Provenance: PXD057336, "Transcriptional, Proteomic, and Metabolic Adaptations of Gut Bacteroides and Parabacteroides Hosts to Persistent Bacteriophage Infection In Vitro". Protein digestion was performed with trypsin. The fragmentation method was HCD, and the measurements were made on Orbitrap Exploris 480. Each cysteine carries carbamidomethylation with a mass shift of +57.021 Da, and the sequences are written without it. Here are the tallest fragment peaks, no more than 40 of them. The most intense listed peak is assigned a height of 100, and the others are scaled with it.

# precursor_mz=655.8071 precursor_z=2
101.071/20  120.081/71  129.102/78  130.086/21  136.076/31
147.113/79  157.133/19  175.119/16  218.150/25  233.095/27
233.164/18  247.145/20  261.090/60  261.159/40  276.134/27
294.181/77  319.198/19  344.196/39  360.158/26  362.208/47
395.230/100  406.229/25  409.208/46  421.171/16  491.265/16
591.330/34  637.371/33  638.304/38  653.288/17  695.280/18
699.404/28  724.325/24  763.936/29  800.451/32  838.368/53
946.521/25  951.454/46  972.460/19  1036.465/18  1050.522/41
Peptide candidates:
1. MEVLNAEEYGR 99%
Chemical formula: C55H87N15O20S | Calculated mass: 1309.5973 Da | Intensity explained: 24% | Backbone bonds with an ion: 6 of 10 | Residues whose order the peaks leave open: M1-E2, E7-G10
Identified fragments: y1 (175.12), y5 (653.29), y6 (724.33), y7 (838.37), y8 (951.45), y9 (1050.52), b2 (261.09), b3 (360.16), a2 (233.10), Y immonium (136.08)